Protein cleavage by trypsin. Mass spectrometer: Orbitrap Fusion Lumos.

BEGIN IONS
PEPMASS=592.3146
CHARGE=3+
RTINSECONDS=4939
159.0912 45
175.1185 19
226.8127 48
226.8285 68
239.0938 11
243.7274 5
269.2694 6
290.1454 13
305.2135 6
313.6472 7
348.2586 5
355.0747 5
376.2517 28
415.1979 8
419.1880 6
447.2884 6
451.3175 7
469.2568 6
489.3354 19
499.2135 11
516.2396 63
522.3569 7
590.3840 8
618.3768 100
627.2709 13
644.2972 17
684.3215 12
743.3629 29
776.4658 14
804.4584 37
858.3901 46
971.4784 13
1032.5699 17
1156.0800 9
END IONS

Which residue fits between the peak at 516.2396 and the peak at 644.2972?
The residue matching the gap of 128.0576 is glutamine (Q), residue mass 128.0586.

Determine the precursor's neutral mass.
1773.922 Da. Working: subtract the proton mass 1.00728 from the m/z, then multiply by 3.

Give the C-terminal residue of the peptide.
Arginine, symbol R.

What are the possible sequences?
(tmtpro)-ALEWLDVQPEDR 99%

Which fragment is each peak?
159.0912 -> imm W, 175.1185 -> y1, 290.1454 -> y2, 305.2135 -> intact tag, 313.6472 -> y5-H2O(2+), 348.2586 -> a1, 376.2517 -> b1, 415.1979 -> int(WLD), 419.1880 -> y3, 489.3354 -> b2, 499.2135 -> y4-NH3, 516.2396 -> y4, 590.3840 -> a3, 618.3768 -> b3, 627.2709 -> y5-NH3, 644.2972 -> y5, 743.3629 -> y6, 776.4658 -> a4, 804.4584 -> b4, 858.3901 -> y7, 971.4784 -> y8, 1032.5699 -> b6